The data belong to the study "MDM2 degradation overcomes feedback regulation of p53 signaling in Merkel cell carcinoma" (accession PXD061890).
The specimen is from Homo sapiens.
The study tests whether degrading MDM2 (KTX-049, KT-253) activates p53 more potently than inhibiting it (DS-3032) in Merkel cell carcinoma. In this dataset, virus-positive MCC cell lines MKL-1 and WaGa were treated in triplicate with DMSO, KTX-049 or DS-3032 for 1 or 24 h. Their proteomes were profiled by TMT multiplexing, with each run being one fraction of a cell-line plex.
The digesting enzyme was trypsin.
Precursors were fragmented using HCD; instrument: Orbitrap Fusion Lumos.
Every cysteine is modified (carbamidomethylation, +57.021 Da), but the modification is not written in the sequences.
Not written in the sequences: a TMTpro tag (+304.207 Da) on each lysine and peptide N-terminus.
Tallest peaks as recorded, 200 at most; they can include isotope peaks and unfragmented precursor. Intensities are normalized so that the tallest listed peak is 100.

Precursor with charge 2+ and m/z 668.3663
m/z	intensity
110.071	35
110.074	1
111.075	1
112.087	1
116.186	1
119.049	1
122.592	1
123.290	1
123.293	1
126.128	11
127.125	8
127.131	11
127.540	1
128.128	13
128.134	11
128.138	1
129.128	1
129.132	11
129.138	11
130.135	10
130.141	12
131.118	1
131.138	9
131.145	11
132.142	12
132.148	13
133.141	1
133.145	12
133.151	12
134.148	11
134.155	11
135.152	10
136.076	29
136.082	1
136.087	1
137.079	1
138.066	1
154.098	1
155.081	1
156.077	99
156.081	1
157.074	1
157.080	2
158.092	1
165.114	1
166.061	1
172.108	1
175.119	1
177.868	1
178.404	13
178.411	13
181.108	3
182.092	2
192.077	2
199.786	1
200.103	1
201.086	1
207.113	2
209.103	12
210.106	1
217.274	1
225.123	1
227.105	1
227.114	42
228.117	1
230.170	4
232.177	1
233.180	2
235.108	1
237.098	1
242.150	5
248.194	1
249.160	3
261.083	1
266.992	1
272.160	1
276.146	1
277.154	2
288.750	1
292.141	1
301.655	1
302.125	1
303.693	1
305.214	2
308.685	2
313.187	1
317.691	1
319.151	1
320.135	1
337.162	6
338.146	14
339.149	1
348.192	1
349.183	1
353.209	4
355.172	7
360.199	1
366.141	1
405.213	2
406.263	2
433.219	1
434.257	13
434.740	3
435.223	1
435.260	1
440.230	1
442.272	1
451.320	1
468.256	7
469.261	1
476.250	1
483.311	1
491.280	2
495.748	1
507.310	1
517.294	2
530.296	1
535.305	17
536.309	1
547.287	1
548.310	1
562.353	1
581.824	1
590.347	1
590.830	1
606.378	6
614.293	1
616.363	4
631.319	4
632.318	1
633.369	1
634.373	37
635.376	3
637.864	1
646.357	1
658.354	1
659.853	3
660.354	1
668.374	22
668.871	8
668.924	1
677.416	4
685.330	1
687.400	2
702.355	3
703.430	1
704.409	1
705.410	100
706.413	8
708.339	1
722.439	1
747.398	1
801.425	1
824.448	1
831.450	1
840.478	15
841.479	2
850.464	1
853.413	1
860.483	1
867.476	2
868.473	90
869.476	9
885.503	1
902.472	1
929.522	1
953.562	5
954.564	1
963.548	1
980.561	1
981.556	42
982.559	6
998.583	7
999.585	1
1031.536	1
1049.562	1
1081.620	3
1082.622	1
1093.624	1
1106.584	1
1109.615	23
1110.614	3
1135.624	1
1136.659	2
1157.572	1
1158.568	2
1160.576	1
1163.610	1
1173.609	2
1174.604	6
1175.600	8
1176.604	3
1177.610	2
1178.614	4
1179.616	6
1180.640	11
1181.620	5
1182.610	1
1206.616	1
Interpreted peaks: 110.071 (immonium H) | 111.075 (immonium H M+1) | 126.128 (reporter) | 127.125 (reporter) | 127.131 (reporter) | 128.128 (reporter) | 128.134 (reporter) | 128.138 (reporter) | 129.128 (reporter) | 129.132 (reporter) | 129.138 (reporter) | 130.135 (reporter) | 130.141 (reporter) | 131.138 (reporter) | 131.145 (reporter) | 132.142 (reporter) | 132.148 (reporter) | 133.141 (reporter) | 133.145 (reporter) | 133.151 (reporter) | 134.148 (reporter) | 134.155 (reporter) | 135.152 (reporter) | 136.076 (immonium Y) | 137.079 (immonium Y M+1) | 138.066 (y1-H2O) | 156.077 (y1) | 157.080 (y1 M+1) | 172.108 (QA-CO internal) | 200.103 (QA internal) | 207.113 (AY-CO internal) | 209.103 (y2-H2O) | 210.106 (y2-H2O M+1) | 227.114 (y2) | 228.117 (y2 M+1) | 235.108 (AY internal) | 242.150 (LQ internal) | 249.160 (YL-CO internal) | 272.160 (TVA internal) | 277.154 (YL internal) | 305.214 (cleaved tag) | 313.187 (LQA internal) | 337.162 (y3-H2O) | 338.146 (y3-NH3) | 339.149 (y3-NH3 M+1) | 348.192 (AYL internal) | 355.172 (y3) | 405.213 (YLQ internal) | 406.263 (a1) | 434.257 (b1) | 435.223 (TVAY internal) | 435.260 (b1 M+1) | 468.256 (y4) | 469.261 (y4 M+1) | 476.250 (AYLQ internal) | 507.310 (a2) | 517.294 (b2-H2O) | 535.305 (b2) | 536.309 (b2 M+1) | 606.378 (a3) | 614.293 (y5-NH3) | 616.363 (b3-H2O) | 631.319 (y5) | 632.318 (y5 M+1) | 634.373 (b3) | 635.376 (b3 M+1) | 659.853 (p-NH3++) | 660.354 (p-NH3++ M+1) | 677.416 (a4) | 685.330 (y6-NH3) | 687.400 (b4-H2O) | 702.355 (y6) | 705.410 (b4) | 706.413 (b4 M+1) | 801.425 (y7) | 840.478 (a5) | 841.479 (a5 M+1) | 850.464 (b5-H2O) | 868.473 (b5) | 869.476 (b5 M+1) | 902.472 (y8) | 953.562 (a6) | 954.564 (a6 M+1) | 963.548 (b6-H2O) | 981.556 (b6) | 982.559 (b6 M+1) | 1081.620 (a7) | 1082.622 (a7 M+1) | 1109.615 (b7) | 1110.614 (b7 M+1)
Matches: {"ETVAYLQAH": "confident, 99%"}
Modifications: only the fixed ones
Calculated monoisotopic mass: 1334.7155 Da
Error: +1.9 ppm
Backbone bonds with an ion: 8 of 8
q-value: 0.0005
Source protein: Rho GTPase-activating protein 1 (ARHGAP1, Q07960)
Location: 265-273
Taxon: Homo sapiens
Measured neutral mass: 1334.718 Da
Peptide ends: one end was not made by the enzyme